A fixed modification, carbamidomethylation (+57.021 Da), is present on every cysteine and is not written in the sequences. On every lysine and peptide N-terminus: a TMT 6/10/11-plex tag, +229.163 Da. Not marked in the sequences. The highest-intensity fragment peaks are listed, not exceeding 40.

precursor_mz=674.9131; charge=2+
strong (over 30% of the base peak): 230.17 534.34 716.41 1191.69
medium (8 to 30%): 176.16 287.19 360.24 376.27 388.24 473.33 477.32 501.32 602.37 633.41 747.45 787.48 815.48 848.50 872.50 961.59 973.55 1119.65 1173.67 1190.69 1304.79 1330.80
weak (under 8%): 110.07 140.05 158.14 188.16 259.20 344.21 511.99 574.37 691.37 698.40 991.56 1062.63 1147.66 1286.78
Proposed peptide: GTITNVGTK (99%)
PTMs: only the fixed ones; Formula: C53[13C]8H107N13[15N]2O18; Theoretical neutral mass: 1347.8128 Da; Error: -0.8 ppm; Bond coverage: 8 of 8; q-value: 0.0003; From protein: Tudor domain-containing protein (NEMVEDRAFT_v1g247841, A7SWQ8); Protein positions: 68-76; Order not fixed by the main ion series: none
Assignments: {"230.17": "whole tag", "534.34": "y_3", "716.41": "b_5", "388.24": "b_2", "848.50": "y_6", "376.27": "y_1", "501.32": "b_3", "815.48": "b_6", "747.45": "y_5", "602.37": "b_4", "633.41": "y_4", "473.33": "a_3", "287.19": "b_1", "787.48": "a_6", "477.32": "y_2", "360.24": "a_2", "872.50": "b_7", "961.59": "y_7", "973.55": "b_8", "1062.63": "y_8", "698.40": "b_5-H2O", "259.20": "a_1", "574.37": "a_4"}

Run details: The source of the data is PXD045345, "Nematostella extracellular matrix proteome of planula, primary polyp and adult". The sample material stems from Nematostella vectensis. Sample details: material: decellularized mesoglea (extracellular matrix). For digestion, trypsin was used. MS used: Q Exactive.